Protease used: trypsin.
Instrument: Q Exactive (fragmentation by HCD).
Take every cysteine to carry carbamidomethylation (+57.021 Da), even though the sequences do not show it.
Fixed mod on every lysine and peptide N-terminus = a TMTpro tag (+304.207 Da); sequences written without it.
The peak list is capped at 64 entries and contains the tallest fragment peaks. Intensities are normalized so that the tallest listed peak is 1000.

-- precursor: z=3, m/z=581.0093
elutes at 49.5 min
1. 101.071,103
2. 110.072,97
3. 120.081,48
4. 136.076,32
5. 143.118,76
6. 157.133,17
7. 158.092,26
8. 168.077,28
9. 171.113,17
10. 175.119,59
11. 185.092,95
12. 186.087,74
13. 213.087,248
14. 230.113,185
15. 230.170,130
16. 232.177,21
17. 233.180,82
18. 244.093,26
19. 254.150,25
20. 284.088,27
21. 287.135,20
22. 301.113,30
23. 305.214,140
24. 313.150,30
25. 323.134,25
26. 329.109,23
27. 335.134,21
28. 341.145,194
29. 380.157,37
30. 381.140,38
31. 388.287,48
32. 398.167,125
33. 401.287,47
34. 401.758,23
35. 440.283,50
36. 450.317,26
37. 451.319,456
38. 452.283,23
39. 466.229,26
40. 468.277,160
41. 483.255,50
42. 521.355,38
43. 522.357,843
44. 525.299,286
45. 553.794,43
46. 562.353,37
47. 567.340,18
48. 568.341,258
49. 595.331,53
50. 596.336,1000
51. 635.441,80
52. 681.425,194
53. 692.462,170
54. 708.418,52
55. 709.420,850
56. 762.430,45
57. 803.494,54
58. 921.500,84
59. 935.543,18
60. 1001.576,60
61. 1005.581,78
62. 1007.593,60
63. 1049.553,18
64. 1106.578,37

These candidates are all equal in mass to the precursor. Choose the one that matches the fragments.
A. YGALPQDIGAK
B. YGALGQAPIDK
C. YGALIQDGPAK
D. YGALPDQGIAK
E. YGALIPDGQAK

Chosen: D (YGALPDQGIAK). Series b and y, matched ions: 9 for A, 5 for B, 6 for C, 12 for D and 6 for E.

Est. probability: 99%
Peak identities:
451.319,y1
522.357,y2
635.441,y3
692.462,y4
935.543,y6
468.277,b1
525.299,b2
596.336,b3
709.420,b4
921.500,b6
1049.553,b7
1106.578,b8
803.494,y5-17
440.283,a1
568.341,a3
681.425,a4
143.118,int GI-28
158.092,int QG-28
171.113,int GI
185.092,int PD-28
186.087,int QG
213.087,int PD
244.093,int DQ
301.113,int DQG
341.145,int PDQ
398.167,int PDQG
101.071,Imm-Q
136.076,Imm-Y
305.214,whole tag